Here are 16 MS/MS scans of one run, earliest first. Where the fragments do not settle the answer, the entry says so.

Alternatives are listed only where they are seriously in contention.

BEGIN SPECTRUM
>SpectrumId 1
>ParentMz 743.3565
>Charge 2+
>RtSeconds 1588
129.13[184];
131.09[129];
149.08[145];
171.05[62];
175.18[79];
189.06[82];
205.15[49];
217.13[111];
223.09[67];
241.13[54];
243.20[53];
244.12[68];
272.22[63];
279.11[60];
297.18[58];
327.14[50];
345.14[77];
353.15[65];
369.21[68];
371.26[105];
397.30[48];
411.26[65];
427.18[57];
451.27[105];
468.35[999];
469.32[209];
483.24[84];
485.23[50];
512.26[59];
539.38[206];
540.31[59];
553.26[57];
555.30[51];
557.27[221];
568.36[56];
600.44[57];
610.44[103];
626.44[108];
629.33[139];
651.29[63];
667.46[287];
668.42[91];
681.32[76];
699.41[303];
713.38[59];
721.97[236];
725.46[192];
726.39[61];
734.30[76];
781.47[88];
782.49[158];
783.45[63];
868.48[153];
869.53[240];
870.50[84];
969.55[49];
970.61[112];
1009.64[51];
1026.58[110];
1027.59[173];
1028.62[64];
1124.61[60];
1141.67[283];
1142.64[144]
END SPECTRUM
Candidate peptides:
#1 TDQN(+0.98)GTSNGAAPPRV: 0.50
#2 TDQNGTSN(+0.98)GAAPPRV: 0.40
Too few site-determining ions to place the modification firmly.
Measured neutral mass: 1484.698 Da
Peak identities for the first candidate:
ion	m/z
a2	189.06
b2	217.13
b3-18	327.14
b3	345.14
y3	371.26
y4-17	451.27
y4	468.35
y4 M+1	469.32
y10^2	485.23
y5	539.38
y5 M+1	540.31
y6	610.44
y13-18^2	626.44
y7	667.46
y7 M+1	668.42
y8	781.47
y9	868.48
y10	969.55
y11-17	1009.64
y11	1026.58
y12-17	1124.61
y12	1141.67
y12 M+1	1142.64

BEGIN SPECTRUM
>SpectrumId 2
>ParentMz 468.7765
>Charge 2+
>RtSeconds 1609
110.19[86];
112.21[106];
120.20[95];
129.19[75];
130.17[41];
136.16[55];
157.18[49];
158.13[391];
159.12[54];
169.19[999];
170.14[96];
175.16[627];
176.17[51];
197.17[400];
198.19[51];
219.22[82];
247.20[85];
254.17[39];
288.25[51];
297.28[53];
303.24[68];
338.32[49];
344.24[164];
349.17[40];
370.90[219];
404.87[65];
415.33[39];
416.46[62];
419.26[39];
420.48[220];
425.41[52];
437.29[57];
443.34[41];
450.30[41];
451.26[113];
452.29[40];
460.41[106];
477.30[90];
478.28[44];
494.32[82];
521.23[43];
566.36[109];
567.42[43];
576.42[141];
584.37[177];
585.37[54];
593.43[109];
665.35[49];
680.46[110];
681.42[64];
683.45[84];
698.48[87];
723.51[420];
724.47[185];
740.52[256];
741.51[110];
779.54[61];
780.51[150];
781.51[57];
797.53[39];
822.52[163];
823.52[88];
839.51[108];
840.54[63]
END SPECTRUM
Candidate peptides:
#1 PVFVYRR: 0.98
Modifications: none | Calculated mass: 935.5341 Da | From protein: Reiske iron-sulfur protein, mitochondrial (Tb09.211.4700, Q38D40) | Organism: Trypanosoma brucei | Measured neutral mass: 935.538 Da
Peak identities:
ion	m/z
imm(F)	120.20
imm(Y)	136.16
y1-18	157.18
y1-17	158.13
a2	169.19
y1	175.16
b2	197.17
y4^2	297.28
b3	344.24
y5^2	370.90
a4	415.33
y6^2	420.48
b4-18	425.41
b4	443.34
y3-17	477.30
y3	494.32
y4	593.43
y5	740.52
y5 M+1	741.51
y6-17	822.52
y6-17 M+1	823.52
y6	839.51
y6 M+1	840.54

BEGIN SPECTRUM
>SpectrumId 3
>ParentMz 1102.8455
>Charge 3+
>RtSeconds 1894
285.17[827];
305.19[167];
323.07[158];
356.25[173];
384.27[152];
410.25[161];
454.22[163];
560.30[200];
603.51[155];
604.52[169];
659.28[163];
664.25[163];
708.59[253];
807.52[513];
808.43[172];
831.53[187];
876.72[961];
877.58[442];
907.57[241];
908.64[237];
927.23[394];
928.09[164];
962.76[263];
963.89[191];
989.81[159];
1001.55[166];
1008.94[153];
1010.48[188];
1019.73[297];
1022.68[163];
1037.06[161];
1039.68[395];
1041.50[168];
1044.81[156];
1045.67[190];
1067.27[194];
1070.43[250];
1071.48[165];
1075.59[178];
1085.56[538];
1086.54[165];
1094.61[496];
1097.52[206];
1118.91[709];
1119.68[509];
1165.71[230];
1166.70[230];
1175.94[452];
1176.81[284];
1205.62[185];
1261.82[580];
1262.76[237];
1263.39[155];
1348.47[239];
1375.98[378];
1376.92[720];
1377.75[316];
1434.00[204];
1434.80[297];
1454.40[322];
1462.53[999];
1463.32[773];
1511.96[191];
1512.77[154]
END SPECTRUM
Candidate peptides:
#1 VGQVGN(+0.98)GGDGDNPTNATPSETEADDAHGLTRPR: 0.30
#2 VGQVGNGGDGDNPTNATPSETEADDAHGLTRPR as its M+1 isotope: 0.25
#3 VGQVGNGGDGDN(+0.98)PTNATPSETEADDAHGLTRPR: 0.15
#4 VGQVGNGGDGDNPTN(+0.98)ATPSETEADDAHGLTRPR: 0.10
From protein: Uncharacterized protein (Tb08.5H5.720, Q57UI2) | Organism: Trypanosoma brucei | Measured neutral mass: 3305.515 Da
Peak identities for the first candidate:
ion	m/z
b3	285.17
a4	356.25
b4	384.27
y3-18	410.25
y8^2	454.22
y16^2	876.72
y8	907.57
y17^2	927.23
y18^2	962.76
y19^2	1019.73
y9	1022.68
b23^2	1085.56
y21^2	1118.91
y22-18^2	1166.70
y22^2	1175.94
y24^2	1261.82
y27^2	1375.98
y28^2	1434.00
b16	1454.40
y29^2	1462.53
y30^2	1511.96

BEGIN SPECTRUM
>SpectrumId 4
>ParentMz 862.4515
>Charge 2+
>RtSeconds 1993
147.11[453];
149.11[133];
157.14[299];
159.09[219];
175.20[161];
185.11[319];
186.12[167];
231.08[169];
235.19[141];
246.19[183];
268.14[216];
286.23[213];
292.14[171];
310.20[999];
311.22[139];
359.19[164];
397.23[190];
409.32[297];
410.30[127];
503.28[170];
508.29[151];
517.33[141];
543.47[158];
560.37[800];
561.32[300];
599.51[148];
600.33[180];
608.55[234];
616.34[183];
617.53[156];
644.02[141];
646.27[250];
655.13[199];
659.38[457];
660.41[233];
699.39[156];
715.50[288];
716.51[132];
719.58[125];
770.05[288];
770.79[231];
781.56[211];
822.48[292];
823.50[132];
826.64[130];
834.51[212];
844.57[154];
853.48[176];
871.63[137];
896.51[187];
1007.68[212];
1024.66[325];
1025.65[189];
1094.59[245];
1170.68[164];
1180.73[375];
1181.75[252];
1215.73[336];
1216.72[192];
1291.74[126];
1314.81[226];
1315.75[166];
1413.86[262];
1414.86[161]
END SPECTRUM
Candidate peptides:
#1 ALTEQGVKDGSEVVYK as its M+1 isotope: 0.99
Modifications: none | Calculated mass: 1721.8836 Da | From protein: Putative enoyl-CoA reductase (ENCR, Q57ZC7) | Organism: Trypanosoma brucei | Measured neutral mass: 1722.888 Da (M+1 peak)
Peak identities:
ion	m/z
y1	147.11
a2	157.14
b2	185.11
b3-18	268.14
b3	286.23
y2	310.20
b4-18	397.23
y3	409.32
y4	508.29
b5	543.47
b6	600.33
b12^2	608.55
y12^2	655.13
b7	699.39
y13^2	719.58
y14^2	770.05
y7	781.56
y15^2	826.64
y8	896.51
y9-17	1007.68
y9	1024.66
y9 M+1	1025.65
y11	1180.73
y11 M+1	1181.75
b12	1215.73
b12 M+1	1216.72
y12-17	1291.74
b13	1314.81
b13 M+1	1315.75
b14	1413.86
b14 M+1	1414.86

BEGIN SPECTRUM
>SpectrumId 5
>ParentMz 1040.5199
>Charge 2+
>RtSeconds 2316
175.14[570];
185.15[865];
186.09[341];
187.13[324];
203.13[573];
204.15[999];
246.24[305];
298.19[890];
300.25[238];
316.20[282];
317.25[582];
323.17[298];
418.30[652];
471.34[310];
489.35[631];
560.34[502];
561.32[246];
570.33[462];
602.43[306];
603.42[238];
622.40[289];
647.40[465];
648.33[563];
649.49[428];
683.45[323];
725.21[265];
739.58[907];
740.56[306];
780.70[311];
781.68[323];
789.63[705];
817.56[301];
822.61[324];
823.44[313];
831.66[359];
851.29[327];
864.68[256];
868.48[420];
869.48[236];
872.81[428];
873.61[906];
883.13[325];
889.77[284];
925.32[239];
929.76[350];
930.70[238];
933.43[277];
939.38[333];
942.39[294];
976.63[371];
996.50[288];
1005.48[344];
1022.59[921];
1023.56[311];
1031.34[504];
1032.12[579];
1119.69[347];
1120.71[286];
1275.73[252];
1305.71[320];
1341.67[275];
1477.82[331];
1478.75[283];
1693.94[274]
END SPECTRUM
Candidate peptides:
#1 TTLADGNTWNHEHIATIGK as its M+1 isotope: 0.45
#2 TTLADGN(+0.98)TWNHEHIATIGK: 0.45
#3 TTLADGNTWN(+0.98)HEHIATIGK: 0.10
The 1 Da shift has two readings: isotope or deamidation.
Measured neutral mass: 2079.025 Da (M+1 peak)
Peak identities for the first candidate:
ion	m/z
a2	175.14
b2-18	185.15
b2	203.13
y2	204.15
b3-18	298.19
y3-17	300.25
b3	316.20
y3	317.25
y4	418.30
y5	489.35
y10^2	560.34
y6	602.43
y7 or b13^2	739.58
y14^2	789.63
b15^2	831.66
y8	868.48
y8 M+1	869.48
b9-18	942.39
y9	1005.48
precursor-18^2	1031.34
y10	1119.69
y10 M+1	1120.71
y11	1305.71
b13	1477.82
b13 M+1	1478.75

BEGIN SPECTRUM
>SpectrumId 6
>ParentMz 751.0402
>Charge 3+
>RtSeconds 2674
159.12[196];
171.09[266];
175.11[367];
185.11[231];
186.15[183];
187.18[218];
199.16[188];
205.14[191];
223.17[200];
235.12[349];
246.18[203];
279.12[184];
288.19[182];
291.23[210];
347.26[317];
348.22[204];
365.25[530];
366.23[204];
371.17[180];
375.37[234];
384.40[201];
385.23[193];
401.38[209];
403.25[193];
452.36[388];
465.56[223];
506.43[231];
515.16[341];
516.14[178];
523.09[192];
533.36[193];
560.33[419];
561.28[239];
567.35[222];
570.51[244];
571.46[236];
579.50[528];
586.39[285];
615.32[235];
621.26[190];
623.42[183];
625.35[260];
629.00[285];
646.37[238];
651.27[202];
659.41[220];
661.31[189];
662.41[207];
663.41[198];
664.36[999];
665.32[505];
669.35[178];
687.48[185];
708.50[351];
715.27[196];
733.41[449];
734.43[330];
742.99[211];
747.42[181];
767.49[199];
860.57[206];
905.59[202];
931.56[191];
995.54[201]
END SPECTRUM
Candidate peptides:
#1 LNHPAPHFNEVALM(+15.99)PN(+0.98)GTFK: 0.95
Modifications: oxidation on M14 and deamidation on N16 | Calculated mass: 2250.0892 Da | From protein: thioredoxin-dependent peroxiredoxin (Tb09.160.4250, Q38EX8) | Organism: Trypanosoma brucei | Measured neutral mass: 2250.099 Da
Peak identities:
ion	m/z
b3-18	347.26
b3	365.25
b7^2	384.40
y4	452.36
b5	533.36
y5	567.35
b10-18^2	570.51
b10^2	579.50
b11^2	629.00
y6-18	646.37
y6	664.36
y6 M+1	665.32
y12^2	669.35
y13^2	742.99
b7	767.49
y9	995.54

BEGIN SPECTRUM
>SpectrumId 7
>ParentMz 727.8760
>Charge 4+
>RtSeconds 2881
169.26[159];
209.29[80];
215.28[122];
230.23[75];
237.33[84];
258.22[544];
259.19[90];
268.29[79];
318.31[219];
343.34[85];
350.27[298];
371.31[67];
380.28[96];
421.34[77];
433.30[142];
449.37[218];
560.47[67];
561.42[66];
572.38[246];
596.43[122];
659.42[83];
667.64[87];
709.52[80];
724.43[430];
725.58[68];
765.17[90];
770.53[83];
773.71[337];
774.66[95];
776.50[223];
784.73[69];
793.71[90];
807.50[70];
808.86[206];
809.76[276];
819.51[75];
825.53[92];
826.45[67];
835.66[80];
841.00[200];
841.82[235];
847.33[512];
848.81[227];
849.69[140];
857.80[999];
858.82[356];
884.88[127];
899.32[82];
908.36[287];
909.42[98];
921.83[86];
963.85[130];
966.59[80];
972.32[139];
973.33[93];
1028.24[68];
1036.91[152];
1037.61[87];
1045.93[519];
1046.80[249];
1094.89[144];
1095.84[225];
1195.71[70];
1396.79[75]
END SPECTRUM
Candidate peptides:
#1 GAEIPDHVFQTPAVIER(+0.98)PEIFKDGNK: 0.35
Measured neutral mass: 2907.475 Da
Peak identities:
ion	m/z
a3	230.23
b3	258.22
y3	318.31
a4	343.34
b4	371.31
y4	433.30
y15^3	572.38
y11^2	667.64
y13^2	773.71
y20^3	776.50
b8	819.51
y15^2	857.80
y23^3	884.88
y16-18^2	899.32
y16^2	908.36
b25^3 or y24-18^3	921.83
b9	966.59
y17^2	972.32
y18^2	1045.93
b11	1195.71

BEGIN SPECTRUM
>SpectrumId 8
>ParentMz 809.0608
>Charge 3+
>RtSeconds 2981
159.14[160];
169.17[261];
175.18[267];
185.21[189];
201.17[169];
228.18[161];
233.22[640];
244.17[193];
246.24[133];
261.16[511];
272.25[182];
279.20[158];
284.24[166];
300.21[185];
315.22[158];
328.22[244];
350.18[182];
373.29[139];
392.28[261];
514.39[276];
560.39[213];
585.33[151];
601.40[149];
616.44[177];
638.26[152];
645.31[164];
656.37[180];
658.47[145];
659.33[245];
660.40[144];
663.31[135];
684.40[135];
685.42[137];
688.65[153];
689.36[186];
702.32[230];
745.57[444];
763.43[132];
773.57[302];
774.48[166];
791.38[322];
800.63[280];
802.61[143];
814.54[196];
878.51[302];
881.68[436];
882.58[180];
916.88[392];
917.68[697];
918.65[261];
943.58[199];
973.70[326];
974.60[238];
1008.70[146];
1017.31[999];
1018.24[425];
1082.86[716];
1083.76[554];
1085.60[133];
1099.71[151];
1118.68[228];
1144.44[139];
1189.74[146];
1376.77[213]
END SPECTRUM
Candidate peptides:
#1 M(+15.99)LMSLASETENVELDEGEVRR as its M+1 isotope: 0.85
Modifications: oxidation on M1 | Calculated mass: 2423.1308 Da | From protein: Acetyltransferase, putative (TB927.1.4490, Q4GYC9) | Organism: Trypanosoma brucei | Measured neutral mass: 2424.161 Da (M+1 peak)
Peak identities:
ion	m/z
y1	175.18
a2	233.22
b2	261.16
y6^2	373.29
b3	392.28
y10^2	601.40
y5	616.44
b6-18	645.31
y11^2	658.47
b6	663.31
y6	745.57
y13^2	773.57
y15^2	881.68
y16^2	916.88
y8 or y17^2	973.70
y18^2	1017.31
y19^2	1082.86
y9-17	1085.60

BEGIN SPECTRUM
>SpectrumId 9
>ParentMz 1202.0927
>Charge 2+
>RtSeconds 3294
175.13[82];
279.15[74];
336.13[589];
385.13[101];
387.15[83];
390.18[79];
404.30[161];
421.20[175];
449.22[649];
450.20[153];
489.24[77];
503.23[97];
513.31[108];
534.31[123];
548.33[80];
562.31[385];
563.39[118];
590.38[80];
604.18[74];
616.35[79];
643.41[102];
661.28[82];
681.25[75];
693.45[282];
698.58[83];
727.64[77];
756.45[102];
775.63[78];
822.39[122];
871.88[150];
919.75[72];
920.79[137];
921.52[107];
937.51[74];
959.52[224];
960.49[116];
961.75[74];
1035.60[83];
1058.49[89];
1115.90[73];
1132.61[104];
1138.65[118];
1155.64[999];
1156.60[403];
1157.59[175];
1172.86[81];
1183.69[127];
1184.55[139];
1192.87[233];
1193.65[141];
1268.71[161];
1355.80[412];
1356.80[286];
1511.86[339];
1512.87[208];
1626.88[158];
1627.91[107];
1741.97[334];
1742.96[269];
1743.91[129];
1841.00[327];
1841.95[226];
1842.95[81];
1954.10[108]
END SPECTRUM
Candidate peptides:
#1 GDYLIVDDGVSLPVHEGC(+57.02)TLSR as its M+1 isotope: 0.99
Modifications: carbamidomethylation on C18 | Calculated mass: 2401.1584 Da | From protein: serine C-palmitoyltransferase (Tb04.5E12.470, Q580D0) | Organism: Trypanosoma brucei | Measured neutral mass: 2402.171 Da (M+1 peak)
Peak identities:
ion	m/z
y1	175.13
b3	336.13
a4	421.20
b4	449.22
b4 M+1	450.20
a5	534.31
b5	562.31
b5 M+1	563.39
b6-18	643.41
y6	693.45
y14^2	756.45
y7	822.39
y8	959.52
y8 M+1	960.49
y9	1058.49
y20^2	1115.90
y10-17	1138.65
y10	1155.64
y10 M+1	1156.60
precursor-18^2	1192.87
y11	1268.71
y12	1355.80
y12 M+1	1356.80
y14	1511.86
y14 M+1	1512.87
y15	1626.88
y15 M+1	1627.91
y16	1741.97
y16 M+1	1742.96
y17	1841.00
y17 M+1	1841.95
y18	1954.10

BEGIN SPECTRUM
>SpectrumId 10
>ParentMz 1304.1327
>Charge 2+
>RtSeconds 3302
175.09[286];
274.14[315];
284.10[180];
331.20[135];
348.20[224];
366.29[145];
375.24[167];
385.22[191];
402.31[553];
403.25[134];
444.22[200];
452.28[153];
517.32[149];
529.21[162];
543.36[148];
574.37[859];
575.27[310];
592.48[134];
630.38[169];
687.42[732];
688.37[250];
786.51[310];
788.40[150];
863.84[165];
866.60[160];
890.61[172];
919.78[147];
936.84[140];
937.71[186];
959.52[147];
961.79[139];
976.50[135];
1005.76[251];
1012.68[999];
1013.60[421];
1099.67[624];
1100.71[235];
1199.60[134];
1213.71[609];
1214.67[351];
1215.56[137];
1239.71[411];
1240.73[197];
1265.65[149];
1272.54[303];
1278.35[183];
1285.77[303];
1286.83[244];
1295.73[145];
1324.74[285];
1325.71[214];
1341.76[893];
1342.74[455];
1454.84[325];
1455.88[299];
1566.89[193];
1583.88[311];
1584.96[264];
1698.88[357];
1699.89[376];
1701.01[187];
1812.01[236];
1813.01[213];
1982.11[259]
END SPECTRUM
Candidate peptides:
#1 LC(+57.02)TSVSM(+15.99)LDEIQNSPEVLGDQVR as its M+1 isotope: 0.95
Modifications: carbamidomethylation on C2 and oxidation on M7 | Calculated mass: 2605.2364 Da | From protein: Paraflagellar rod component (Tb08.29O9.260, Q580G8) | Organism: Trypanosoma brucei | Measured neutral mass: 2606.251 Da (M+1 peak)
Peak identities:
ion	m/z
y1	175.09
b2	274.14
b3	375.24
y3-17	385.22
y3	402.31
y3 M+1	403.25
b4-18	444.22
y4	517.32
b5-18	543.36
y5	574.37
y5 M+1	575.27
b6-18	630.38
y6	687.42
y6 M+1	688.37
y7	786.51
b8-18	890.61
y9	1012.68
y9 M+1	1013.60
y10	1099.67
y10 M+1	1100.71
y11	1213.71
y11 M+1	1214.67
b11	1265.65
y12-17	1324.74
y12-17 M+1	1325.71
y12	1341.76
y12 M+1	1342.74
y13	1454.84
y13 M+1	1455.88
y14-17	1566.89
y14	1583.88
y14 M+1	1584.96
y15	1698.88
y15 M+1	1699.89
y16	1812.01
y16 M+1	1813.01

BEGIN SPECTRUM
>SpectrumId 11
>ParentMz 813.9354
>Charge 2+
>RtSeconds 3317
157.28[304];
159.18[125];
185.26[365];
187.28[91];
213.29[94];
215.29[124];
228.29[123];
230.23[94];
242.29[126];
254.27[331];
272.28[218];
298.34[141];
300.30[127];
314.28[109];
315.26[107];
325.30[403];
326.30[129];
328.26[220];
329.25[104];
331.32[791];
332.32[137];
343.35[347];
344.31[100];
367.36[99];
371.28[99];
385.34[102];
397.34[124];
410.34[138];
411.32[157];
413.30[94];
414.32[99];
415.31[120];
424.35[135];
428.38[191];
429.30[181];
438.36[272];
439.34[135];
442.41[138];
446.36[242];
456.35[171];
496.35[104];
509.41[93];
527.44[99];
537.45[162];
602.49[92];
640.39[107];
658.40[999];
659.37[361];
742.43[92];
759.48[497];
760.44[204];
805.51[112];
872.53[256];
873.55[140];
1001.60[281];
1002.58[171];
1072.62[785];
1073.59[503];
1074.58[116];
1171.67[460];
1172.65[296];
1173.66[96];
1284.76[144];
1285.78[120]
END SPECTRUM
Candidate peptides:
#1 ALGTLVAEITPDDPSK: 0.99
Modifications: none | Calculated mass: 1625.8512 Da | From protein: Acetyl-CoA carboxylase, putative (Tb08.10K10.720, Q57YR7) | Organism: Trypanosoma brucei | Measured neutral mass: 1625.856 Da | Peptide ends: one end was not made by the enzyme
Peak identities:
ion	m/z
a2	157.28
b2	185.26
b3	242.29
y3-17	314.28
b4-18	325.30
y3	331.32
b4	343.35
b5-18	438.36
y4	446.36
b5	456.35
a6	527.44
b6-18	537.45
y6-18	640.39
y6	658.40
y6 M+1	659.37
y7-17	742.43
y7	759.48
y7 M+1	760.44
y8	872.53
y8 M+1	873.55
y9	1001.60
y9 M+1	1002.58
y10	1072.62
y10 M+1	1073.59
y11	1171.67
y11 M+1	1172.65
y12	1284.76
y12 M+1	1285.78

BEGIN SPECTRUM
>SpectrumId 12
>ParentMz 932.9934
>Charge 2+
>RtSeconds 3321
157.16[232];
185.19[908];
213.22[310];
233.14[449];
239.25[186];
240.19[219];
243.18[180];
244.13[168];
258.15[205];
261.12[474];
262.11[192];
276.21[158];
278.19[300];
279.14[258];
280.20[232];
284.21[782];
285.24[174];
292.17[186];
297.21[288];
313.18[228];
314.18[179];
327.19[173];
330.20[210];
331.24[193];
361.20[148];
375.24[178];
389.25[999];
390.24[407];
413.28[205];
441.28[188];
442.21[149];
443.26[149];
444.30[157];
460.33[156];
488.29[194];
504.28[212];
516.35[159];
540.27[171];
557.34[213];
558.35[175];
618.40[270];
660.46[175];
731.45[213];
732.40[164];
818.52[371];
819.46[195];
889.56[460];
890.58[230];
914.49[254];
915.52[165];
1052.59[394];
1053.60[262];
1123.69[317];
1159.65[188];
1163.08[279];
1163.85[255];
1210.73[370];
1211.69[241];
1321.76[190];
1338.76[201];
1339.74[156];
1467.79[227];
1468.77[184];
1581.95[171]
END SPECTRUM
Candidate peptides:
#1 ALVLEQSAYASLNEVEK as its M+1 isotope: 0.99
Modifications: none | Calculated mass: 1862.9626 Da | From protein: 1-alkyl-2-acetylglycerophosphocholine esterase (Tb09.211.3650, Q38DE4) | Organism: Trypanosoma brucei | Measured neutral mass: 1863.972 Da (M+1 peak)
Peak identities:
ion	m/z
a2	157.16
b2	185.19
y2-18	258.15
y2	276.21
b3	284.21
y3	375.24
y4	504.28
y5	618.40
y6	731.45
y7	818.52
y7 M+1	819.46
y8	889.56
y8 M+1	890.58
y9	1052.59
y9 M+1	1053.60
y10	1123.69
y11	1210.73
y11 M+1	1211.69
y12-17	1321.76
y12	1338.76
y12 M+1	1339.74
y13	1467.79
y13 M+1	1468.77

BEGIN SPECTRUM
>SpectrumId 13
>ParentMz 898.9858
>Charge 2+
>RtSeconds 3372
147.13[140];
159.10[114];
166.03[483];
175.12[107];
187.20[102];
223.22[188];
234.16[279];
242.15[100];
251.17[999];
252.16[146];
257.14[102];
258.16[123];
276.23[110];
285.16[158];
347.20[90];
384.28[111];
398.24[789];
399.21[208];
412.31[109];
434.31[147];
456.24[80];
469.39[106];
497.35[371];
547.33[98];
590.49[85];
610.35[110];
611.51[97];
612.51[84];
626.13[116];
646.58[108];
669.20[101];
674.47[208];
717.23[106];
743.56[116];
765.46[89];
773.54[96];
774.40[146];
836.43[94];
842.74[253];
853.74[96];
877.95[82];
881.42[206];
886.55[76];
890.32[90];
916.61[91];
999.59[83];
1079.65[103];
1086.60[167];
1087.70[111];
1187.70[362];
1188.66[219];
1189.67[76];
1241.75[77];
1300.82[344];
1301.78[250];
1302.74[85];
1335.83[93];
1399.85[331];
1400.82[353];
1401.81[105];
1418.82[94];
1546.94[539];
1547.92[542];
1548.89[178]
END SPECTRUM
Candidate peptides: not identified
Measured neutral mass: 1795.957 Da

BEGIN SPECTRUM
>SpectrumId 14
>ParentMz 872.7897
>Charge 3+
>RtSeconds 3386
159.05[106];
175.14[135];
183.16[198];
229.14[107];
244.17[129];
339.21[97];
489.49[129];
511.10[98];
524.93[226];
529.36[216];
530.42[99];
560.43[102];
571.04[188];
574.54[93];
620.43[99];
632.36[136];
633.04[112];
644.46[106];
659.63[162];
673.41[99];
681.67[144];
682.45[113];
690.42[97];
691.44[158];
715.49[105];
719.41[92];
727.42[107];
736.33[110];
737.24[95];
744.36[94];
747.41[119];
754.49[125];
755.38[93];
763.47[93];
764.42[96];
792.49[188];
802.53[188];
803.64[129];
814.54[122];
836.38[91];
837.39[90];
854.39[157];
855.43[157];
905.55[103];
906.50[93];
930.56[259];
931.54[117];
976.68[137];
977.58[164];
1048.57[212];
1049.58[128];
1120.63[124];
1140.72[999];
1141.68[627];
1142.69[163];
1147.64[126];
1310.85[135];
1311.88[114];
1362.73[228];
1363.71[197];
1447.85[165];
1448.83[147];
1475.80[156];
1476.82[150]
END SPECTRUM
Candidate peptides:
#1 GLRDDEQYAVSAGLPIQSADVALAR as its M+1 isotope: 0.98
Modifications: none | Calculated mass: 2614.3351 Da | From protein: Transmembrane protein (Tb11.01.1330, Q383X2) | Organism: Trypanosoma brucei | Measured neutral mass: 2615.347 Da (M+1 peak)
Peak identities:
ion	m/z
y1	175.14
b8^2	489.49
b9^2	524.93
y5 or a5	529.36
y11^2	571.04
b10^2	574.54
y6	644.46
y14^2	691.44
y7	715.49
y8	802.53
b7	814.54
y9	930.56
y9 M+1	931.54
b8 or b19-18^2	977.58
b9	1048.57
b9 M+1	1049.58
y11	1140.72
y11 M+1	1141.68
b10	1147.64
y13	1310.85
y13 M+1	1311.88
b13	1362.73
b13 M+1	1363.71
b14	1475.80
b14 M+1	1476.82

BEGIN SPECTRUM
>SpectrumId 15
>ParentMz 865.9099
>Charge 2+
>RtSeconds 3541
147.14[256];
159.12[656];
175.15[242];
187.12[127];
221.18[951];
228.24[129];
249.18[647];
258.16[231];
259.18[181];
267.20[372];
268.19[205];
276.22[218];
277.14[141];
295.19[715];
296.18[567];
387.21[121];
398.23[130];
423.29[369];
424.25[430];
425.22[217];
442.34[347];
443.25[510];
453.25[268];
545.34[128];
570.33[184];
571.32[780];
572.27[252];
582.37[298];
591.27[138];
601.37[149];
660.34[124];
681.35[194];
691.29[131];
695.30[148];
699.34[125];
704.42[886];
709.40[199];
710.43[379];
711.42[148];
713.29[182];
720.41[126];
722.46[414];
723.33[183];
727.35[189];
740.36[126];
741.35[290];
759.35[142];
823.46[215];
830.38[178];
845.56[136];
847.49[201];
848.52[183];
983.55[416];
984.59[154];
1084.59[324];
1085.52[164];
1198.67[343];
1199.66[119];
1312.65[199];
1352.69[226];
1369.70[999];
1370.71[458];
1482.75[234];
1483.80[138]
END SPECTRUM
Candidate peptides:
#1 TFIGNNTC(+57.02)IQEMFR: 0.99
Modifications: carbamidomethylation on C8 | Calculated mass: 1729.7916 Da | From protein: Tubulin beta chain (TB927.1.2330, Q4GYY6) | Organism: Trypanosoma brucei | Measured neutral mass: 1729.805 Da | Peptide ends: one end was not made by the enzyme
Peak identities:
ion	m/z
y1	175.15
a2	221.18
b2	249.18
y3	453.25
y4	582.37
y5	710.43
y5 M+1	711.42
a7	720.41
y6	823.46
y7	983.55
y7 M+1	984.59
y8	1084.59
y8 M+1	1085.52
y9	1198.67
y9 M+1	1199.66
y10	1312.65
y11-17	1352.69
y11	1369.70
y11 M+1	1370.71
y12	1482.75
y12 M+1	1483.80

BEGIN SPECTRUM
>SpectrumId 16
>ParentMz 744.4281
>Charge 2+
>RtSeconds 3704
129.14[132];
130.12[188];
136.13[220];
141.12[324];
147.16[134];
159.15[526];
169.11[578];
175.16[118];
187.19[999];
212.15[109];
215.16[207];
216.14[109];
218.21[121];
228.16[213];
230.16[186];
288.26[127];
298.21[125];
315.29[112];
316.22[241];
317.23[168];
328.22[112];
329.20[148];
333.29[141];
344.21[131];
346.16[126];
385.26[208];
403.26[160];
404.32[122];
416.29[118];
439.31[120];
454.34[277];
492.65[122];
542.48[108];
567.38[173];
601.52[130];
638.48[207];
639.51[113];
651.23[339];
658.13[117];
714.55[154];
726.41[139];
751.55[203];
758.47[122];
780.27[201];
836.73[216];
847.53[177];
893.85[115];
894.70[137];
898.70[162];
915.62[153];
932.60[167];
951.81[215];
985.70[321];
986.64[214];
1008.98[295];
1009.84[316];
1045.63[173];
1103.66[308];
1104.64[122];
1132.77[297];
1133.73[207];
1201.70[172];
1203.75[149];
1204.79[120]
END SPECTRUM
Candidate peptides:
#1 SVPAFSFLAIHVAK as its M+1 isotope: 0.99
Modifications: none | Calculated mass: 1485.8344 Da | From protein: Uncharacterized protein (Tb09.211.2530, Q38DQ3) | Organism: Trypanosoma brucei | Measured neutral mass: 1486.842 Da (M+1 peak)
Peak identities:
ion	m/z
y1-18	129.14
y1-17	130.12
y1	147.16
a2	159.15
b2-18	169.11
b2	187.19
y2	218.21
y4	454.34
y5	567.38
y6	638.48
y6 M+1	639.51
y12^2	651.23
y7	751.55
y8	898.70
y9	985.70
y9 M+1	986.64
y10	1132.77
y10 M+1	1133.73
y11	1203.75
y11 M+1	1204.79

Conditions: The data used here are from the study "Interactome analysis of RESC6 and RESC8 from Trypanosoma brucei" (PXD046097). The sample is from Trypanosoma brucei. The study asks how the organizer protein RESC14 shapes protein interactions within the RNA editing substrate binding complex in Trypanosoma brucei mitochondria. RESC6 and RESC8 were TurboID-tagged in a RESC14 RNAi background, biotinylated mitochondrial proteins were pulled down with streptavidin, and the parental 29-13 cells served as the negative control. Sample conditions: strain: procyclic form 29-13; material: mitochondrial extract; extract: streptavidin pulldown of biotinylated proteins; genotype: RESC8-TurboID, RESC14 RNAi. Digestion enzyme: trypsin. Mass spectrometer: Orbitrap Fusion Lumos. Fragmentation method: HCD. Low-resolution MS/MS; allow 0.5 m/z on fragment masses.